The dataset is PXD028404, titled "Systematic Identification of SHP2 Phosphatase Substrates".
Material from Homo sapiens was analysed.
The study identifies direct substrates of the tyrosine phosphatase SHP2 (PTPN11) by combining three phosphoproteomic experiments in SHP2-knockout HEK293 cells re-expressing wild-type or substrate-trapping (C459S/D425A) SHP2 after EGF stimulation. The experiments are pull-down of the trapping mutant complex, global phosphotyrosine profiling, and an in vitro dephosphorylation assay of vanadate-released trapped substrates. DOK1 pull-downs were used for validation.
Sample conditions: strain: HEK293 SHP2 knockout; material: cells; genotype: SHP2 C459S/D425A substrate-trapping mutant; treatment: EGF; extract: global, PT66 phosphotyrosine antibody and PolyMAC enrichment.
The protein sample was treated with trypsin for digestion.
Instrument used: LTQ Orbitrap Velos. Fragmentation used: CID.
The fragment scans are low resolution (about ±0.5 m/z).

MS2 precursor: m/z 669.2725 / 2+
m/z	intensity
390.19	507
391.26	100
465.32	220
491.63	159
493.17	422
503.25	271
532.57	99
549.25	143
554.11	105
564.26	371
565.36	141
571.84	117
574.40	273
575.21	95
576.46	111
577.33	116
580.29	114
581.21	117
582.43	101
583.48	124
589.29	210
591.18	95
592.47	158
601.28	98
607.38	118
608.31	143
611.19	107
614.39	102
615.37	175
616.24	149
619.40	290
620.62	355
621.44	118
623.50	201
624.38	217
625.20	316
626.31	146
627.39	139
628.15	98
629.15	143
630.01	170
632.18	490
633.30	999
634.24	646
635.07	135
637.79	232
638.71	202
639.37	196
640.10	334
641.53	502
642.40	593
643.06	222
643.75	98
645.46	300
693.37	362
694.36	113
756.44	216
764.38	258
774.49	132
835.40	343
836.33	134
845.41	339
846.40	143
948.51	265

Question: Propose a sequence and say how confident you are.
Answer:
1) (pyro)-QEDHAEAALY(ph)K: confident, 99%

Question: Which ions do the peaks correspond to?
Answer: y2 = 390.19 | b4 = 493.17 | b5 = 564.26 | b6 = 693.37 | b8 = 835.40 | y7 = 845.41 | y5 = 645.46 | y4 = 574.40 | y3 = 503.25 | b9 = 948.51 | b7 = 764.38 | y6-H2O = 756.44 | y7 isotope = 846.40 | b5 isotope = 565.36 | b8 isotope = 836.33 | y6 = 774.49 | b6 isotope = 694.36 | y2 isotope = 391.26 | y4 isotope = 575.21

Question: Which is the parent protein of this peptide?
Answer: Mast/stem cell growth factor receptor Kit (KIT, P10721), residues 694 to 704.